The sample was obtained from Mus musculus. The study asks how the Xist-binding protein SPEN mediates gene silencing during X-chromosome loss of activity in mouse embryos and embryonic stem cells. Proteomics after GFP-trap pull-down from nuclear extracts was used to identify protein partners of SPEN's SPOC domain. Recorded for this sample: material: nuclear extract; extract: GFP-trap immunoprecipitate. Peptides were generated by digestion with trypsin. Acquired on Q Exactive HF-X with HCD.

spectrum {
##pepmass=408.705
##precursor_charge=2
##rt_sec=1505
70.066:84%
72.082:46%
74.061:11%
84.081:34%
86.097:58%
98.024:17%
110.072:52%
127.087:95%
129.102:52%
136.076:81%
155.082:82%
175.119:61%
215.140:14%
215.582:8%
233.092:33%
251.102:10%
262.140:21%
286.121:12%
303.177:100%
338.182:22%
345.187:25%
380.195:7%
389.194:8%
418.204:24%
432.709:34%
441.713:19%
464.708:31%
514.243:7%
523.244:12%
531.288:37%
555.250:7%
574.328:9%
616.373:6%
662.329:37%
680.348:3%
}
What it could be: {"GPMLDQR": "possible", "GPMIDQR": "possible"}
These differ only by I and L, which have the same mass.
Observed mass: 815.395 Da
Explained peaks, taking the likeliest candidate: 70.066 immonium P | 86.097 immonium L/I | 127.087 a2 | 155.082 b2 | 175.119 y1 | 286.121 b3 | 303.177 y2 | 380.195 y6++ | 418.204 y3 | 531.288 y4 | 662.329 y5